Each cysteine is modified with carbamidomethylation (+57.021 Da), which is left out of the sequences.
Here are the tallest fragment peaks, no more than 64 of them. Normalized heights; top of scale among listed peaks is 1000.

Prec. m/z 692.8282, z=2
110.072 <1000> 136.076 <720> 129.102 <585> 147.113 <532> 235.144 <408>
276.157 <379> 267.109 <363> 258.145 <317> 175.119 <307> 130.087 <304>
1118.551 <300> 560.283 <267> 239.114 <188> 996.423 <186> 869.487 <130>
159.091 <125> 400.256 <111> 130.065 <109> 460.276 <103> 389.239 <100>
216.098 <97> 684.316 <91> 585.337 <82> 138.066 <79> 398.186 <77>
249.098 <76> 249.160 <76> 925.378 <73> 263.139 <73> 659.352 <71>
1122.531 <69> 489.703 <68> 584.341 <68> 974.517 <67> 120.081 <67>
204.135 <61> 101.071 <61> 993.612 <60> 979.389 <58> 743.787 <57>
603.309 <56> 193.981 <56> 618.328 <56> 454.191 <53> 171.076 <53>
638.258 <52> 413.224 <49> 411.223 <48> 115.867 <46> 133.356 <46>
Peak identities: H immonium at 110.072, y1-H2O at 129.102, y1 at 147.113, y2 at 276.157, b2 at 267.109, y2-H2O at 258.145, y1-NH3 at 130.087, y9 at 1118.551, a2 at 239.114, b8 at 996.423, W immonium at 159.091, y4 at 460.276, y3 at 389.239, precursor-NH3^2 at 684.316, b2-H2O at 249.098, b7 at 925.378, b8-H2O^2 at 489.703, Q immonium at 101.071, b8-NH3 at 979.389, b7-H2O^2 at 454.191, b5 at 638.258
Putative peptide: HENEQWTAIEK, very strong
Modifications: none
Share of listed intensity explained: 59%
Bond coverage: 6 of 10
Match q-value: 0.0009
Precursor neutral mass: 1383.642 Da
Termini: one end was not made by the enzyme
Order not fixed by the main ion series: H1-E2, N3-Q5, W6-T7

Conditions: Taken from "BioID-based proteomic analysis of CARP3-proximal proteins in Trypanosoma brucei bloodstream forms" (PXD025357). This sample is of Trypanosoma brucei origin. Recorded for this sample: material: cells; time: bloodstream form. The protease used was trypsin. Instrument = Q Exactive. Charge deconvolution was applied to those fragments whose charge was readable.